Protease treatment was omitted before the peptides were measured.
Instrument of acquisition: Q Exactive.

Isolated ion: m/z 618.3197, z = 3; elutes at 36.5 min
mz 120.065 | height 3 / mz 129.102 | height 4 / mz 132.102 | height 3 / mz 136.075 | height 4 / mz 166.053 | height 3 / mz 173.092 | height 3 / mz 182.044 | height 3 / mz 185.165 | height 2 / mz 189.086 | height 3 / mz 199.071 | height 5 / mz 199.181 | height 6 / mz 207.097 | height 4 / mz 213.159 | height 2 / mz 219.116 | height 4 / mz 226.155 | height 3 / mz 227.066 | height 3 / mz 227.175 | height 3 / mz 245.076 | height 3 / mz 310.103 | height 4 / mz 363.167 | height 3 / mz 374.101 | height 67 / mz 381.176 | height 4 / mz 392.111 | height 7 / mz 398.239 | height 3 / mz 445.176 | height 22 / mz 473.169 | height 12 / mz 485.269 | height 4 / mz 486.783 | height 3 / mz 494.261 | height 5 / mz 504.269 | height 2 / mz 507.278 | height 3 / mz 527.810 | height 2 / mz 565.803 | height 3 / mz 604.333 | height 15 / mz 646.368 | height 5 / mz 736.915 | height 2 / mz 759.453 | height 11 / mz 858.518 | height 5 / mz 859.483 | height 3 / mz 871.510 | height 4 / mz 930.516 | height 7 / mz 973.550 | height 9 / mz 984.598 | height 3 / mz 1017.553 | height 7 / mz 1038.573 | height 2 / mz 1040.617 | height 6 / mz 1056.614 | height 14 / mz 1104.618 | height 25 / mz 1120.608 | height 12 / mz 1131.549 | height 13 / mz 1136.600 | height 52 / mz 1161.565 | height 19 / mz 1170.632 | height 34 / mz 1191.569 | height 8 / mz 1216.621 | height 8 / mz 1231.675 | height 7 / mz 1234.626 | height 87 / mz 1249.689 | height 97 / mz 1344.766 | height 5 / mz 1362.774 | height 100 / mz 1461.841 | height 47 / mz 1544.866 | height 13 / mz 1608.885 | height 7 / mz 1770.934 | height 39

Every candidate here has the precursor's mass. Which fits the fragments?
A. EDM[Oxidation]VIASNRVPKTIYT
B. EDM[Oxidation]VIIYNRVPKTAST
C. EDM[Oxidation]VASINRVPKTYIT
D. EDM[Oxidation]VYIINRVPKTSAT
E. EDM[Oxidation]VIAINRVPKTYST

Candidate B.

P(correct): 0.99
Matched peaks:
- 120.065: y1
- 136.075: Y immonium
- 173.092: internal-TA
- 185.165: internal-VI-CO
- 189.086: y2-H2O
- 199.181: internal-II-CO
- 207.097: y2
- 213.159: internal-VI
- 226.155: internal-PK
- 227.066: b2-H2O
- 227.175: internal-II
- 245.076: b2
- 374.101: b3-H2O
- 392.111: b3
- 398.239: internal-PKTA
- 473.169: b4-H2O
- 485.269: internal-PKTAS
- 507.278: y5
- 604.333: y6
- 859.483: y8
- 973.550: y9
- 1136.600: y10
- 1231.675: y11-H2O
- 1249.689: y11
- 1344.766: y12-H2O
- 1362.774: y12
- 1461.841: y13
- 1608.885: y14